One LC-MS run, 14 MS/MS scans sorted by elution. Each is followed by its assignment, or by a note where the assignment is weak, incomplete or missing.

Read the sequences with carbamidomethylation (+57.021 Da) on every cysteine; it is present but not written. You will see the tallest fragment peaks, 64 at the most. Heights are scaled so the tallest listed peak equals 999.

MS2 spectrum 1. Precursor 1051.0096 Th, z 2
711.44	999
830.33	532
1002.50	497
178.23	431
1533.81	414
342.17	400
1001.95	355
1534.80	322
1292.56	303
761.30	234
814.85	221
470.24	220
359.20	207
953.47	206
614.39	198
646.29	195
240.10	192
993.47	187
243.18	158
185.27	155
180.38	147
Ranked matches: {"VNQQPNANDKNS(+79.97)PPKEIK": "about even, 60%"}
Peak identities:
342.17	b3
470.24	b4
614.39	y5
711.44	y6
1533.81	y14-H3PO4

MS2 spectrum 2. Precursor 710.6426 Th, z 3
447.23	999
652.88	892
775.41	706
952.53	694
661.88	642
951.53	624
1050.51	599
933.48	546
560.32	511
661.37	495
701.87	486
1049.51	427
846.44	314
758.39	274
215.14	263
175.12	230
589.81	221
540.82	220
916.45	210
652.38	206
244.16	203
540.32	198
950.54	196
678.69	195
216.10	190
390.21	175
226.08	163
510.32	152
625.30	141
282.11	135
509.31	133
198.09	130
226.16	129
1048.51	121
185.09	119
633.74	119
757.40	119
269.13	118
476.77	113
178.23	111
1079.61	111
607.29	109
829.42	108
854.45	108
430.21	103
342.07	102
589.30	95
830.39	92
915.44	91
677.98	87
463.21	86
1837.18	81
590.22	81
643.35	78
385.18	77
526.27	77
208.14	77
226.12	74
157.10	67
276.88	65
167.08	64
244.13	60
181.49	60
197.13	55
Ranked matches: {"SSS(+79.97)PDKNEGSQSANTIGAGSR": "about even, 55%", "SS(+79.97)SPDKNEGSQSANTIGAGSR": "less likely, 20%", "S(+79.97)SSPDKNEGSQSANTIGAGSR": "less likely, 15%"}
Peak identities (best match):
175.12	y1
198.09	internal-AGS-H2O
216.10	internal-AGS
342.07	b3
390.21	y4
430.21	y5-NH3
447.23	y5
560.32	y6
590.22	b11-H2O 2+
633.74	b12-H2O 2+
643.35	y7-H2O
661.37	y7
677.98	prec-H3PO4 3+
757.40	y8-H2O
758.39	y8-NH3
775.41	y8
829.42	y9-NH3
846.44	y9
916.45	y10-NH3
933.48	y10

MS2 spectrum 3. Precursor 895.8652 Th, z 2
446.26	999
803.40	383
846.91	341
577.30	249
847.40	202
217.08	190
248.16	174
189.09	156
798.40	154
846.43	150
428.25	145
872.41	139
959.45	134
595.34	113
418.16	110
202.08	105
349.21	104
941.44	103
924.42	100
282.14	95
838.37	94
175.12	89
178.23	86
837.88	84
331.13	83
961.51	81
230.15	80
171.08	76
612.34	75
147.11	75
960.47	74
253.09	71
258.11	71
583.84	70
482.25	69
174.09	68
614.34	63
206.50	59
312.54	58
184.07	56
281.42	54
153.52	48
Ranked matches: {"SENSSTQSS(+79.97)PEMPTTK": "highly likely, 95%"}
Peak identities:
147.11	y1
174.09	internal-NS-CO
184.07	internal-NS-H2O
189.09	a2
202.08	internal-NS
217.08	b2
230.15	y2-H2O
248.16	y2
331.13	b3
349.21	y3
418.16	b4
428.25	y4-H2O
446.26	y4
577.30	y5
803.40	y7
872.41	y8-H3PO4
959.45	y9-H3PO4

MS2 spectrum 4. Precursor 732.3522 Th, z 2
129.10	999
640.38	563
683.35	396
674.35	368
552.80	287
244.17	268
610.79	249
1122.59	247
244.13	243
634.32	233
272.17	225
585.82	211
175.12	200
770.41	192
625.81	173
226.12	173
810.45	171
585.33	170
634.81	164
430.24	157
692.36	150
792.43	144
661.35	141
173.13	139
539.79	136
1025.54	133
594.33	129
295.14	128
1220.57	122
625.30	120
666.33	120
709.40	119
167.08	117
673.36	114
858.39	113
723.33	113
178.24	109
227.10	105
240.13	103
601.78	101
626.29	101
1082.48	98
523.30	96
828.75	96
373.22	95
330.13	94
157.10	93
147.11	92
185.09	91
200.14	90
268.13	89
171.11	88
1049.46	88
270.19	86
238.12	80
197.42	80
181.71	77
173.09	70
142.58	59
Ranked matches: {"KDPSQTS(+79.97)PLGTPR": "highly likely, 95%"}
Peak identities:
175.12	y1
226.12	b2-H2O
227.10	b2-NH3
244.13	b2
272.17	y2
373.22	y3
430.24	y4
601.78	y11-H2O 2+
610.79	y11 2+
640.38	y6
709.40	y7-H3PO4
810.45	y8-H3PO4
1025.54	y10-H3PO4
1122.59	y11-H3PO4
1220.57	y11

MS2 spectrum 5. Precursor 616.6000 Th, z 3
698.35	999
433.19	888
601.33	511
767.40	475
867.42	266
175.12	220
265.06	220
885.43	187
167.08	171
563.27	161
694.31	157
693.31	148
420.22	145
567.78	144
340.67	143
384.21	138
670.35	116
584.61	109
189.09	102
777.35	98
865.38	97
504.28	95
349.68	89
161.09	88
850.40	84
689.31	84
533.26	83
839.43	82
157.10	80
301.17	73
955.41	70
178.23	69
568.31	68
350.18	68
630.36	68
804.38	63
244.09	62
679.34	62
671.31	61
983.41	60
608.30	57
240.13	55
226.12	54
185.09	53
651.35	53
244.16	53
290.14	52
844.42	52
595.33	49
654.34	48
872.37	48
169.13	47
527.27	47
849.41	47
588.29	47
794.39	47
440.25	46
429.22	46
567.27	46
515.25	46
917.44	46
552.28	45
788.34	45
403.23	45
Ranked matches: {"TSSKESS(+79.97)PVPS(+79.97)PTLDR": "more likely than not, 80%", "TSSKES(+79.97)SPVPS(+79.97)PTLDR": "less likely, 15%"}
Peak identities (best match):
161.09	a2
175.12	y1
189.09	b2
265.06	internal-S(+79.97)P
290.14	y2
301.17	y5 2+
384.21	y7-H3PO4 2+
403.23	y3
433.19	y7 2+
504.28	y4
515.25	b5-H2O
533.26	b5
601.33	y5
670.35	y6-H3PO4
689.31	b7-H3PO4
767.40	y7-H3PO4
788.34	b15-H3PO4 2+
865.38	y7
885.43	b9-H3PO4
955.41	a9
983.41	b9

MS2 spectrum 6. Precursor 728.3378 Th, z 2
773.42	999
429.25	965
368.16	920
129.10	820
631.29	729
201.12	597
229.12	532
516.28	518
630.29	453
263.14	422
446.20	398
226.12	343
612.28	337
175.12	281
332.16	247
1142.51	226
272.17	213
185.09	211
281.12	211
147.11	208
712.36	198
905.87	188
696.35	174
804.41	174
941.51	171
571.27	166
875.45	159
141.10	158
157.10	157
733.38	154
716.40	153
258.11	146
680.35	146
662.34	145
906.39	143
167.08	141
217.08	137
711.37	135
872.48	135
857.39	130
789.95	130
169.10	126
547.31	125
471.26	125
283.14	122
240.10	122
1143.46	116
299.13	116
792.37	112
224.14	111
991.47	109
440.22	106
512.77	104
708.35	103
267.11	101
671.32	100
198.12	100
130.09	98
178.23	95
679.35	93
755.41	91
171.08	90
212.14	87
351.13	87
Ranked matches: {"VESTS(+79.97)VGSISPGGAK": "more likely than not, 80%", "VES(+79.97)TSVGSISPGGAK": "less likely, 5%"}
Peak identities (best match):
129.10	y1-H2O
130.09	y1-NH3
147.11	y1
201.12	a2
229.12	b2
283.14	internal-PGGA
299.13	internal-SPGG
429.25	y5
471.26	y11-H3PO4 2+
516.28	y6
679.35	prec-H3PO4 2+
716.40	y8
755.41	y9-H2O
773.42	y9
872.48	y10
941.51	y11-H3PO4

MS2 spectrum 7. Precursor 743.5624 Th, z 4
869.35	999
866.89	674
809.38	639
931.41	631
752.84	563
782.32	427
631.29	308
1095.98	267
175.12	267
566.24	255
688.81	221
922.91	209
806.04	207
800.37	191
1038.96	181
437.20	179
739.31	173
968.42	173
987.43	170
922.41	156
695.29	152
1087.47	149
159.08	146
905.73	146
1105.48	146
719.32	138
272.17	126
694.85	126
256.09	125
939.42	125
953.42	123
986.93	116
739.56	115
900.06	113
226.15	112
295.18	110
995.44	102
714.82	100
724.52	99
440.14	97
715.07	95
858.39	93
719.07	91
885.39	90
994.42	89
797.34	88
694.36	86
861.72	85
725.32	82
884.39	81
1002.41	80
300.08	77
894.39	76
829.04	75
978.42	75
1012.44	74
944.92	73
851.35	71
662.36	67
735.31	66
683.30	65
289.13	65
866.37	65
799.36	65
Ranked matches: {"GTDDS(+79.97)PKNSQEDLQDRHVSSEEMMR": "highly likely, 95%"}
Peak identities:
159.08	b2
175.12	y1
226.15	internal-PK
256.09	b3-H2O
289.13	y2-NH3
437.20	y3
566.24	y4
631.29	y10 2+
683.30	b7-H3PO4
688.81	y11 2+
695.29	y5
719.07	prec-H3PO4 4+
719.32	prec-H3PO4 4+ M+1
752.84	y12 2+
782.32	y6
797.34	b8-H3PO4
800.37	y13-H2O 2+
806.04	y20 3+
809.38	y13 2+
858.39	y14-NH3 2+
866.89	y14 2+
869.35	y7
922.41	y15-H2O 2+
922.91	y15-H2O 2+ M+1
931.41	y15 2+
953.42	b17-H3PO4 2+
968.42	y8
986.93	y16-NH3 2+
987.43	y16-NH3 2+ M+1
995.44	y16 2+
1002.41	b17 2+
1012.44	b10-H3PO4
1038.96	y17 2+
1087.47	y9-H2O
1095.98	y18 2+
1105.48	y9

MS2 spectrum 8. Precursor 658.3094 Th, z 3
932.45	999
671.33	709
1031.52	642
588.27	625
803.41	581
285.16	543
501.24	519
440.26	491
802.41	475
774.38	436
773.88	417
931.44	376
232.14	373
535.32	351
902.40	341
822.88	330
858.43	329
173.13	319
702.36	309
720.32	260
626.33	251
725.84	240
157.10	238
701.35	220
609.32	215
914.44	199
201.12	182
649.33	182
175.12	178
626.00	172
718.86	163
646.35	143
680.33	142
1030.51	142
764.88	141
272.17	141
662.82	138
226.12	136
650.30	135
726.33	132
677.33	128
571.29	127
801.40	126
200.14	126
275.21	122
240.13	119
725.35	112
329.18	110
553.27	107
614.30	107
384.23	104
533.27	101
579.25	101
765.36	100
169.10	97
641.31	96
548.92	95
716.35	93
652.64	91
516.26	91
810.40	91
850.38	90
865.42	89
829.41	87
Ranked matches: {"SLQPPPGRS(+79.97)DPDLSSSPR": "highly likely, 90%"}
Peak identities:
173.13	a2
175.12	y1
201.12	b2
272.17	y2
329.18	b3
533.27	y5
548.92	y15 3+
646.35	y6
652.64	prec-NH3 3+
725.35	y14-H3PO4 2+
773.88	y15-H3PO4 2+
774.38	y15-H3PO4 2+ M+1
822.88	y15 2+
858.43	y8
Probably mixed in: GVQVETISPGDGR, charge 2, m/z 657.84; its peaks: b2 157.10, y2 232.14, b3 285.16, b4 384.23, y5 501.24, y6 588.27, y7 701.35, y8 802.41, y9 931.44, y10 1030.51

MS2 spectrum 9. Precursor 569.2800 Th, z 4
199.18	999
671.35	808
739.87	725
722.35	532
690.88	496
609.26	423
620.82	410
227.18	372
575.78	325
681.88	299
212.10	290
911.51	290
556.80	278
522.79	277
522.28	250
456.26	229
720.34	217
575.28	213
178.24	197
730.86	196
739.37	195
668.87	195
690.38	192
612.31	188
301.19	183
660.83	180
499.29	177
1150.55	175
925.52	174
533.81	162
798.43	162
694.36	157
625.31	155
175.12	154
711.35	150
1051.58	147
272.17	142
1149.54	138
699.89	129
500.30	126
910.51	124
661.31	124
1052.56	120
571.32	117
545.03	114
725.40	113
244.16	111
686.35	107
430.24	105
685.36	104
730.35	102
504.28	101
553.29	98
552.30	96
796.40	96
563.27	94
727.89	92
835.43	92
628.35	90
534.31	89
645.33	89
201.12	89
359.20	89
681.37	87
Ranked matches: {"VDHGAEIITQS(+79.97)PSRSSVASPR": "almost certain, 98%"}
Peak identities:
175.12	y1
272.17	y2
359.20	y3
430.24	y4
522.28	y10 2+
522.79	y10 2+ M+1
556.80	y11-H3PO4 2+
609.26	b6
620.82	y12-H3PO4 2+
661.31	y12-NH3 2+
671.35	y13-H3PO4 2+
685.36	y7-H2O
686.35	y7-NH3
694.36	a7
720.34	y13 2+
722.35	b7
727.89	y14-H3PO4 2+
835.43	b8

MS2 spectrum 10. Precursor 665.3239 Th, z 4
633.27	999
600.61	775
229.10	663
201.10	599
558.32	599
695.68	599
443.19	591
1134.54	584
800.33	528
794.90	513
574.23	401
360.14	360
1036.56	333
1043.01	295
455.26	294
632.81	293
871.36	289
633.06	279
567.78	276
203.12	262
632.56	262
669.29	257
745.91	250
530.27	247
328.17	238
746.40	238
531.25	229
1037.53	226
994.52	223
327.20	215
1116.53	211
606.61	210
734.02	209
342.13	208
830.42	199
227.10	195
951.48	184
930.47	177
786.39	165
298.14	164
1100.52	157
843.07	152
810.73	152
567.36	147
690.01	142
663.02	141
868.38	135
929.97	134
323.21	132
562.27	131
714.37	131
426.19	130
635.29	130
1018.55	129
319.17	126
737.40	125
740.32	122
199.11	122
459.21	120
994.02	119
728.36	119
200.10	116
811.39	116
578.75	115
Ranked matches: {"MPMVDPEAQAPTKQPPKSS(+79.97)PNTVK": "highly likely, 85%", "MPMVDPEAQAPTKQPPKS(+79.97)SPNTVK": "less likely, 15%"}
Peak identities (best match):
199.11	internal-PT
200.10	internal-AQ
201.10	a2
227.10	internal-PE
229.10	b2
298.14	internal-PEA
323.21	internal-PPK
327.20	internal-PTK
328.17	internal-PMV
342.13	b3-H2O
360.14	b3
426.19	internal-PEAQ
443.19	internal-PMVD
455.26	internal-PTKQ
459.21	b4
530.27	y14 3+
558.32	y5
567.78	y10 2+
574.23	b5
632.56	y23 4+
632.81	y23 4+ M+1
633.06	y23 4+ M+2
669.29	internal-PMVDPE
695.68	y19 3+
714.37	y7-H3PO4
734.02	y20 3+
745.91	y14-H3PO4 2+
786.39	y14-NH3 2+
794.90	y14 2+
800.33	b7
830.42	y15 2+
843.07	y23 3+
871.36	b8
929.97	y17 2+
930.47	y17 2+ M+1
994.02	y19-H3PO4 2+
994.52	y19-H3PO4 2+ M+1
1036.56	y10-H3PO4
1043.01	y19 2+
1100.52	y20 2+
1116.53	y10-H2O
1134.54	y10

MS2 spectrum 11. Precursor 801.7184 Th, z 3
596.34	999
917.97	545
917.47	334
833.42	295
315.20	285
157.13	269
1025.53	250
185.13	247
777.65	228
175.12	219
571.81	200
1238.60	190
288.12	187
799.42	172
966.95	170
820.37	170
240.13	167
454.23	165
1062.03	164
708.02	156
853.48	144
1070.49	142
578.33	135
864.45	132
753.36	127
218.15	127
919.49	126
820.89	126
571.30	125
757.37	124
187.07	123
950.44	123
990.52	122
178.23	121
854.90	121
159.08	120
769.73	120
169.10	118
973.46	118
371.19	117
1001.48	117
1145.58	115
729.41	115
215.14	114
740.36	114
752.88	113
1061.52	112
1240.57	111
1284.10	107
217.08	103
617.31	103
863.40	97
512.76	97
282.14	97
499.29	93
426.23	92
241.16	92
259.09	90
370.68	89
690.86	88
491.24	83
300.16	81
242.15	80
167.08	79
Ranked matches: {"LATGEPAS(+79.97)PHDSLGHSGLPPSPAK": "more likely than not, 65%", "LATGEPASPHDS(+79.97)LGHSGLPPSPAK": "less likely, 20%"}
Peak identities (best match):
157.13	a2
185.13	b2
218.15	y2
282.14	internal-PPS
288.12	internal-TGE
315.20	y3
454.23	b5-H2O
499.29	y5
571.81	y12-H2O 2+
578.33	y6-H2O
596.34	y6
833.42	y17-H3PO4 2+
853.48	y9
917.47	y19-H3PO4 2+
917.97	y19-H3PO4 2+ M+1
990.52	y10
1001.48	b20 2+

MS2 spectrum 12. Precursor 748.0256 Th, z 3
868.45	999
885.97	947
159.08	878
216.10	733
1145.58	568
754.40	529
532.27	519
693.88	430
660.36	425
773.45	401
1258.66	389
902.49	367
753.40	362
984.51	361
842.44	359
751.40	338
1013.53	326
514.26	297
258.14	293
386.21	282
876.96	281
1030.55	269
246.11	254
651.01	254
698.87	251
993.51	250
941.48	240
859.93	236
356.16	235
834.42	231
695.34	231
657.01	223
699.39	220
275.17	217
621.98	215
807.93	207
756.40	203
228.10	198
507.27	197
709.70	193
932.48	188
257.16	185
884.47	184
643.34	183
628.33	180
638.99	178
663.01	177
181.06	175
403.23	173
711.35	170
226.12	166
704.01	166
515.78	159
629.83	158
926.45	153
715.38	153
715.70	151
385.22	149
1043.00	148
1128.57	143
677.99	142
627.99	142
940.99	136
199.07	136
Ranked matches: {"SASQSS(+79.97)LDKLDQELKEQQK": "highly likely, 90%", "SASQS(+79.97)SLDKLDQELKEQQK": "less likely, 5%"}
Peak identities (best match):
159.08	b2
216.10	internal-SQ
228.10	b3-H2O
246.11	b3
257.16	y2-H2O
258.14	y2-NH3
275.17	y2
356.16	b4-H2O
385.22	y3-H2O
386.21	y3-NH3
403.23	y3
507.27	y8-NH3 2+
514.26	y4-H2O
515.78	y8 2+
532.27	y4
629.83	y10 2+
643.34	y5-NH3
660.36	y5
693.88	y11 2+
695.34	y17 3+
751.40	y12 2+
773.45	y6
807.93	y13 2+
842.44	y14-H3PO4 2+
884.47	y7-H2O
885.97	y15-H3PO4 2+
902.49	y7
993.51	y17-H3PO4 2+
1013.53	y8-NH3
1030.55	y8
1145.58	y9
1258.66	y10

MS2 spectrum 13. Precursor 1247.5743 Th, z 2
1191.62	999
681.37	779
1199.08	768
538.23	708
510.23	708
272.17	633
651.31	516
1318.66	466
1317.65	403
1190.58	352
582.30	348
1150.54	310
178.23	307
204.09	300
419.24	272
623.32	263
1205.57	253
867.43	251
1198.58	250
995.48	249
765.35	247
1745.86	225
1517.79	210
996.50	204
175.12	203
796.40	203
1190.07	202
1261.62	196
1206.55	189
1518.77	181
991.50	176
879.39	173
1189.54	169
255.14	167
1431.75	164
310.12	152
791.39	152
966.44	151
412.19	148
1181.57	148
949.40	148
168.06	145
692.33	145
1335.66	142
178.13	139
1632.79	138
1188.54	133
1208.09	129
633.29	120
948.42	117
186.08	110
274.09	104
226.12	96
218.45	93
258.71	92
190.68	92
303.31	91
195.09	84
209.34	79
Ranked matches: {"LDDGHLNNSLGS(+79.97)PVQADVYFPR": "almost certain, 98%"}
Peak identities:
175.12	y1
195.09	internal-GH
255.14	y2-NH3
272.17	y2
310.12	internal-DGH
419.24	y3
510.23	a5
538.23	b5
582.30	y4
623.32	a6
633.29	b6-H2O
651.31	b6
681.37	y5
765.35	b7
796.40	y6
867.43	y7
879.39	b8
948.42	b9-H2O
949.40	b9-NH3
966.44	b9
995.48	y8
1191.62	y10
1198.58	prec-H3PO4 2+
1205.57	b12-H3PO4
1317.65	y12-H3PO4
1318.66	y12-H3PO4 M+1
1517.79	y14-H3PO4
1745.86	y16-H3PO4

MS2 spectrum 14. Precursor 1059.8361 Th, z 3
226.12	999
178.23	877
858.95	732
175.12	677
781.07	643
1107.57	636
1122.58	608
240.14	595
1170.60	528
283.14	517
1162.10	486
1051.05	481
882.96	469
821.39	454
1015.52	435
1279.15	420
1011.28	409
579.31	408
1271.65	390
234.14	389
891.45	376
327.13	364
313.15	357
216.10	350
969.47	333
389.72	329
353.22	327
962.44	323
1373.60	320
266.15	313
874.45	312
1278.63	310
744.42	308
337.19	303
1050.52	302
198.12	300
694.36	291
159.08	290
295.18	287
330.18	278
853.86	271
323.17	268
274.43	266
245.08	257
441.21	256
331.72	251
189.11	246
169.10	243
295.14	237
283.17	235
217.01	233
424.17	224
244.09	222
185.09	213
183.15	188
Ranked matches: no reliable match

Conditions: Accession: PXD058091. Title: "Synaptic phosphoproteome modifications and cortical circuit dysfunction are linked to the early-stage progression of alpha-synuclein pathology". The analysed material came from Mus musculus. Recorded for this sample: strain: C57; material: sensorimotor cortex homogenate; treatment: monomeric alpha-synuclein (control); time: 3 months post-injection; extract: phosphopeptide enrichment (PolyMAC). Digestion protease: trypsin. Fragmentation by HCD; spectra measured on Orbitrap Fusion Lumos.